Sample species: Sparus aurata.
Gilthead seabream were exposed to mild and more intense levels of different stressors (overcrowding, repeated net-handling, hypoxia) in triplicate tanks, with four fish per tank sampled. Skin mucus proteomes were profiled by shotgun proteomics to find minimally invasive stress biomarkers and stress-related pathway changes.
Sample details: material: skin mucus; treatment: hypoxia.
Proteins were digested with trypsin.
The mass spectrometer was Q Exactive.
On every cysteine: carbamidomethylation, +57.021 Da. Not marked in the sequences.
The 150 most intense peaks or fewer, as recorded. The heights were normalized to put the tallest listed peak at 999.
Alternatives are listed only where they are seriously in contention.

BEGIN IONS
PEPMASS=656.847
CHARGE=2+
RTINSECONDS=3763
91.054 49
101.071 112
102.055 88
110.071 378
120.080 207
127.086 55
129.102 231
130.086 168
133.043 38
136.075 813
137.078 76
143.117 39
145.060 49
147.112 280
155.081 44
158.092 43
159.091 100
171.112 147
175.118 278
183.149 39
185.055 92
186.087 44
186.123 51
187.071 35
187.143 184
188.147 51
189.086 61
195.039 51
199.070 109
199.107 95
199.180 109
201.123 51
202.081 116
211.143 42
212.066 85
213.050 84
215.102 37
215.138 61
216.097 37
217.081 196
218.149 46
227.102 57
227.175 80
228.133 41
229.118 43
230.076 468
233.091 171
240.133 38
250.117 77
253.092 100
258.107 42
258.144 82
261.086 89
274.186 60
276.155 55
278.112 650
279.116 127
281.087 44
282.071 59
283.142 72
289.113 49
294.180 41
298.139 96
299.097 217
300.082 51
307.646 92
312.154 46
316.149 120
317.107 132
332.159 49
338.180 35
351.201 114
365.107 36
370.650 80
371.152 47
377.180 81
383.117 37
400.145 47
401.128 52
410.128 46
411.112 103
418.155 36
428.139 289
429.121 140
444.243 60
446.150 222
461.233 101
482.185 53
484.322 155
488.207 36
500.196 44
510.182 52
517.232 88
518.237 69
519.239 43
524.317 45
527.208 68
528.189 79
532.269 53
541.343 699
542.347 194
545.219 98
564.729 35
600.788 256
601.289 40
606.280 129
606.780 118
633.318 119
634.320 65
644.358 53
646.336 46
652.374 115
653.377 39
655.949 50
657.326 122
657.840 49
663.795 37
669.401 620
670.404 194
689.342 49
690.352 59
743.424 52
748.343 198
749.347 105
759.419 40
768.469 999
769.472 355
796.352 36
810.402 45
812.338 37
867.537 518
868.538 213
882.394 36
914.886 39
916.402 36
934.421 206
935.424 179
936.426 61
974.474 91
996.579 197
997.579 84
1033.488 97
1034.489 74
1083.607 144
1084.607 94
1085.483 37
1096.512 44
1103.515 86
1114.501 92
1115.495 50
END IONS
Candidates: {"DNSEVVQGPLVR": "99%"}
PTMs: none; Formula: C55H93N17O20; Source protein: von Willebrand factor A domain-containing protein 5A-like (LOC115566878, A0A671W736); Residues: 590-601; Precursor neutral mass: 1311.679 Da; Order not fixed by the main ion series: D1-N2, P9-L10
What each peak is:
y7: 768.469
y5: 541.343
y6: 669.401
y8: 867.537
b2: 230.076
y7 13C: 769.472
b4-H2O: 428.139
y1: 175.118
b4: 446.150
b3-H2O: 299.097
y8 13C: 868.538
y9: 996.579
int. SE: 217.081
y5 13C: 542.347
y6 13C: 670.404
y4: 484.322
y10: 1083.607
b4-NH3: 429.121
b3: 317.107
int. SEV: 316.149
a2: 202.081
y6-NH3: 652.374
Q immonium: 101.071
int. SE-H2O: 199.070
b5: 545.219
int. SEV-H2O: 298.139
y10 13C: 1084.607
E immonium: 102.055
b2-H2O: 212.066
b2-NH3: 213.050
y9 13C: 997.579
b5-NH3: 528.189
b5-H2O: 527.208
int. SE-CO: 189.086
y2: 274.186
int. GP-CO: 127.086
int. EV-CO: 201.123
b3-NH3: 300.082
a3: 289.113
y5-NH3: 524.317
int. GP: 155.081
int. QG: 186.087
int. EV: 229.118
y1-NH3: 158.092
int. PL: 211.143
int. VQ: 228.133
int. PL-CO: 183.149
y6-NH3 13C: 653.377
b8-NH3: 812.338
a4: 418.155
Likely interfering peptide: YNVWDTAGQEK (2+), giving y1 147.112, y2 276.155, b2 278.112, b3 377.180, y4 461.233, y5 532.269, y6 633.318, y7 748.343, y8 934.421, y9 1033.488